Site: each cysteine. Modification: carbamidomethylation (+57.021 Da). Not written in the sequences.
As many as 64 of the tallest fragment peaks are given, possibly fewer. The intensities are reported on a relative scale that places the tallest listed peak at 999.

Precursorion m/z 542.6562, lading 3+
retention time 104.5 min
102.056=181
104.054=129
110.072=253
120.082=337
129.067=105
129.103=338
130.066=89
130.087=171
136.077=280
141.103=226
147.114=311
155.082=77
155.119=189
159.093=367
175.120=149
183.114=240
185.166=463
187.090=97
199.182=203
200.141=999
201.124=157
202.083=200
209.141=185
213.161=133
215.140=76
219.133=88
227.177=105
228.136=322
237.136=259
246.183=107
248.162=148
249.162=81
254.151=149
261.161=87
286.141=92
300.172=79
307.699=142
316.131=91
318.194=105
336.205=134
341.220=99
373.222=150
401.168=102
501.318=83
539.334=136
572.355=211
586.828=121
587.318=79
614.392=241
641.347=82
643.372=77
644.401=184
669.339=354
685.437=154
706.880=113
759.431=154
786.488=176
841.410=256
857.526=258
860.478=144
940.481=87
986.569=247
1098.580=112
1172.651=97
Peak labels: 175.12 y_1, 373.22 y_3, 501.32 y_4, 572.36 y_5, 685.44 y_6, 786.49 y_7, 857.53 y_8, 986.57 y_9, 1172.65 y_10, 586.83 y_10^2, 643.37 y_11^2, 228.14 b_2, 341.22 b_3, 200.14 a_2, 102.06 imm E, 159.09 imm W
Peptide candidates:
1) NILLWEATIAKPTR	99%
Modified residues: none
Calculated mass: 1624.9301 Da
Mass error: +10.3 ppm
Bonds covered: 11 of 13
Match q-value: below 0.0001
Protein's organism: Candida albicans
Measured neutral mass: 1624.947 Da
Residues whose order the peaks leave open: N1-I2, P12-T13
Probable second peptide in the scan: HVVFGEVTDGLDIVK, charge 3, m/z 543.30; its peaks: 147.11 y_1, 237.14 b_2, 246.18 y_2, 336.21 b_3, 644.40 y_6, 669.34 b_6, 759.43 y_7, 860.48 y_8

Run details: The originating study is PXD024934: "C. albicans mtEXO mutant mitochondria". The specimen is from Candida albicans. Conditions of this sample: material: isolated mitochondria; extract: FASP trypsin digest. The peptides come from proteins digested with trypsin. Recorded with HCD fragmentation (instrument: LTQ Orbitrap Elite).